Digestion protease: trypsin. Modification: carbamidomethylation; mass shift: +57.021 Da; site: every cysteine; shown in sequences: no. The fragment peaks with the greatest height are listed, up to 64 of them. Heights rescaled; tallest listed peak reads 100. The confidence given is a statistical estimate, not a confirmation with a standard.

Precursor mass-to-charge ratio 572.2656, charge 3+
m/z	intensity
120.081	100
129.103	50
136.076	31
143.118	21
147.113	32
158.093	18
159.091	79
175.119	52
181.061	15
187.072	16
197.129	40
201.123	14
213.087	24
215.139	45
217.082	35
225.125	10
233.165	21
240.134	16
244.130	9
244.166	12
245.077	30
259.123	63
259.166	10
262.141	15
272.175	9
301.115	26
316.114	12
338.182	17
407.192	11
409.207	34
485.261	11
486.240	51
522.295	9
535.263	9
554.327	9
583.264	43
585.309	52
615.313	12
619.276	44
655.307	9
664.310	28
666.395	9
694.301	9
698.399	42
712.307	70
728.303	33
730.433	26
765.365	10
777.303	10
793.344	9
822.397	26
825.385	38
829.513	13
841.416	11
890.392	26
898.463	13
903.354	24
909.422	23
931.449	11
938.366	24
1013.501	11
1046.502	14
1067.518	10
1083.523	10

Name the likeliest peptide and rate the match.
DEM[+15.9949]QKELLENMYR
Estimated probability: 0.99
Other possibilities: n/a

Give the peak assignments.
712.307 [y5], 175.119 [y1], 583.264 [y4], 825.385 [y6], 217.082 [a2], 136.076 [imm Y], 245.077 [b2], 890.392 [b7], 158.093 [y1-NH3], 338.182 [y2], 485.261 [int. ELLE], 777.303 [b6], 1067.518 [y8], 694.301 [y5-H2O]
Looks chimeric with: KDYPDWSGDQIFDK, charge 3, m/z 571.93; its peaks: 147.113 [y1], 244.130 [b2], 262.141 [y2], 407.192 [b3], 409.207 [y3], 522.295 [y4], 822.397 [y7]